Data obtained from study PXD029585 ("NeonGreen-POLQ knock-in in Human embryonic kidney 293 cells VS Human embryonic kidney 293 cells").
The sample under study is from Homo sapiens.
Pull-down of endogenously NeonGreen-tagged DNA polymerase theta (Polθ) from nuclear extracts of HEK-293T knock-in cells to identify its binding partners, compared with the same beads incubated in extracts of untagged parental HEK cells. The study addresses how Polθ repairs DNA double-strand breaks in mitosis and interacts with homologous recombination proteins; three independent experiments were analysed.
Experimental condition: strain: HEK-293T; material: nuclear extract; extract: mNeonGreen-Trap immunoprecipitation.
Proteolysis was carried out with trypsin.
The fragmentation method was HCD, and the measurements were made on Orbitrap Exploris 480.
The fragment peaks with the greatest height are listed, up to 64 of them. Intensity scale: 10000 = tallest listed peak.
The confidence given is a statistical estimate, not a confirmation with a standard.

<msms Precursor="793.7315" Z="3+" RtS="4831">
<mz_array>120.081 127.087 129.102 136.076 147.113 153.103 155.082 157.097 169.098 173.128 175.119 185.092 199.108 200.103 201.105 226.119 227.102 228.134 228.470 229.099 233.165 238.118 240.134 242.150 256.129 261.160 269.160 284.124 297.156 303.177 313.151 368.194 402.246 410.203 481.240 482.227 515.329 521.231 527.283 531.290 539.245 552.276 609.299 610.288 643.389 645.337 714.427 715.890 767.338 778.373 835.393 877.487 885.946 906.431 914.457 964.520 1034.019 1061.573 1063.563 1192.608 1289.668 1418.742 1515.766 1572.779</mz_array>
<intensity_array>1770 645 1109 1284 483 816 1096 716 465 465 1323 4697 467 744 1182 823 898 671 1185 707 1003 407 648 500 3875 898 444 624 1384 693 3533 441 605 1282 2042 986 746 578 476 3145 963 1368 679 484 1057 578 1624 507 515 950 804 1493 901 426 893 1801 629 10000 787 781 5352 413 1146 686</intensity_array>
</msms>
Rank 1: (+42.01)-AAAGPAAGPTGPEPMPSYAQLVQR
ID confidence: 99%
Formula: C104H163N29O33S | Error: +1.6 ppm | Bond coverage: 20 of 23 | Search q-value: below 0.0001 | From protein: Ceramide synthase 1 (CERS1, P27544) | Organism: Homo sapiens | Precursor neutral mass: 2378.173 Da | Order not shown by the fragments: A1-A2, P9-T10, P12-E13
Peak assignments:
- 1061.573: y9
- 1289.668: y11
- 185.092: b2
- 256.129: b3
- 313.151: b4
- 531.290: y9^2
- 481.240: b6
- 964.520: y8
- 714.427: y6
- 877.487: y7
- 297.156: AAGP internal
- 552.276: b7
- 175.119: y1
- 136.076: imm(Y)
- 410.203: b5
- 201.105: PM-CO internal
- 1515.766: y13
- 155.082: GP internal
- 643.389: y5
- 482.227: PTGPE internal
- 885.946: y16^2
- 227.102: PE internal
- 914.457: y17^2
- 226.119: AGP internal
- 1192.608: y10
- 515.329: y4
- 200.103: AQ internal
- 157.097: a2
- 229.099: PM internal
- 303.177: y2
- 1572.779: y14
- 609.299: b8
- 228.134: a3
- 240.134: PAA internal
- 127.087: GP-CO internal
- 1034.019: y20^2
- 284.124: GPE internal
- 402.246: y3
- 645.337: y11^2
- 242.150: QL internal
- 199.108: PT internal
- 169.098: PA internal
- 238.118: b3-H2O